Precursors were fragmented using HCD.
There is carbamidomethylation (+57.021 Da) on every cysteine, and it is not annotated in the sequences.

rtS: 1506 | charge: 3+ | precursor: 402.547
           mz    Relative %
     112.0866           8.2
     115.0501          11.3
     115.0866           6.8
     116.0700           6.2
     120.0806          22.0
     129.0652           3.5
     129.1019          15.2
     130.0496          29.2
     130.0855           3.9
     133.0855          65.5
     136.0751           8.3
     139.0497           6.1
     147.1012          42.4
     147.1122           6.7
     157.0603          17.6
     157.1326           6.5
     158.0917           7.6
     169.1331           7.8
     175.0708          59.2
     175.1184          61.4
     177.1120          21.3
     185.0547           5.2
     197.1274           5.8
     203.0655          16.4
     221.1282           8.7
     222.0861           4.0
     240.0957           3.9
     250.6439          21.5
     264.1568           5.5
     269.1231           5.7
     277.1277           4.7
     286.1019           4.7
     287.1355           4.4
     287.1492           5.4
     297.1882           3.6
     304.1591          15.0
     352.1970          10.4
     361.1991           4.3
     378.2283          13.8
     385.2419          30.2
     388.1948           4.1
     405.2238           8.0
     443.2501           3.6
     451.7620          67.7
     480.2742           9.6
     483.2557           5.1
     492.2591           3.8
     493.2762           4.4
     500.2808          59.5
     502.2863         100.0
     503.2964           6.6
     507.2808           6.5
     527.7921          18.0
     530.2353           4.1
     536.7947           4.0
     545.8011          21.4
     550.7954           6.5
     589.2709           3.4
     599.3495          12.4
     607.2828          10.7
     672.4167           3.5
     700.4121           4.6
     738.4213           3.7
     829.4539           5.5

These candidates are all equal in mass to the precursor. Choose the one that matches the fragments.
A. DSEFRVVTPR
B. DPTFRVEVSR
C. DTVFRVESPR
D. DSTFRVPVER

Selected: D, DSTFRVPVER. Matched b and y ions stand at 4 for A, 2 for B, 2 for C and 11 for D.

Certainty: 99%
Peak annotations:
mz,ion
112.09,immonium R-NH3
120.08,immonium F
158.09,y1-NH3
169.13,internal-VP-CO
175.07,a2
175.12,y1
185.05,b2-H2O
197.13,internal-VP
203.07,b2
250.64,y4^2
286.10,b3-H2O
287.14,y2-NH3
304.16,y2
378.23,y6^2
405.22,internal-TFR
443.25,y7-NH3^2
451.76,y7^2
483.26,y4-NH3
493.28,y8-H2O^2
500.28,y4
502.29,y8^2
536.79,y9-H2O^2
545.80,y9^2
589.27,b5-H2O
599.35,y5
607.28,b5
738.42,y6-NH3